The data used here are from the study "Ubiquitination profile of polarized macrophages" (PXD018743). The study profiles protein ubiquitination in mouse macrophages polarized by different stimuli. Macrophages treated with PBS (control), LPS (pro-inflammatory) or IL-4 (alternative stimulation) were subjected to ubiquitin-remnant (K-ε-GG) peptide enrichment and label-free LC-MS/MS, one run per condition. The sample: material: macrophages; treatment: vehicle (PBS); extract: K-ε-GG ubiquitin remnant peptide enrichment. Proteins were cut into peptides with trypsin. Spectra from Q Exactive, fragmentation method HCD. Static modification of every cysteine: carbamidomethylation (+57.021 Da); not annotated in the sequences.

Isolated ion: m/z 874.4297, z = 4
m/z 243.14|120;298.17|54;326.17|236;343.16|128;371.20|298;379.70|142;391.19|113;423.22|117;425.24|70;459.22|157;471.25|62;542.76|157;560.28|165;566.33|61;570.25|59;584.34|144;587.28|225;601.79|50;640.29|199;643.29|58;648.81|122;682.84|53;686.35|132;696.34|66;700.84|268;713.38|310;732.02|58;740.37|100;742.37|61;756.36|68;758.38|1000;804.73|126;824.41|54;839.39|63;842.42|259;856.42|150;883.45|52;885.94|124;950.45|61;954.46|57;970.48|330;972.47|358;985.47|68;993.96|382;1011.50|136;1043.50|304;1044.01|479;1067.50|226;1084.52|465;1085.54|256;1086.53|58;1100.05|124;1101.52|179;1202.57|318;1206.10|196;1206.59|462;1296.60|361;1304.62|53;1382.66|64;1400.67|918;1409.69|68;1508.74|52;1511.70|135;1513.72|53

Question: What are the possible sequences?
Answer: DINKLEEQNPDIVSEK(gg)QPTTEVDPTHFEK
Certainty: near certain, 99%

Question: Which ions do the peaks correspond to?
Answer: int(NK) at 243.14, int(PDI) at 326.17, b3 at 343.16, int(K(gg)Q) at 371.20, y6^2 at 379.70, y3 at 423.22, int(PDIV) at 425.24, int(SEK(gg)) at 459.22, b4 at 471.25, b9^2 at 542.76, y4 at 560.28, b5-18 at 566.33, b5 at 584.34, int(SEK(gg)Q) at 587.28, y10^2 at 601.79, b11-17^2 at 640.29, int(PTTEVD) at 643.29, b11^2 at 648.81, y12^2 at 700.84, b6 at 713.38, y6-18 at 740.37, y13-17^2 at 756.36, y6 at 758.38, b7-18 at 824.41, b7 at 842.42, y14^2 at 885.94, y15^2 at 950.45, y8-18 at 954.46, b8 at 970.48, y8 at 972.47, y16^2 at 993.96, y17^2 at 1043.50, y17^2 13C at 1044.01, b9-17 at 1067.50, b9 at 1084.52, y18^2 at 1100.05, y9 at 1101.52, y10 at 1202.57, y20^2 at 1206.10, b11 at 1296.60, y12-18 at 1382.66, y12 at 1400.67, b12 at 1409.69, b13 at 1508.74, y13-17 at 1511.70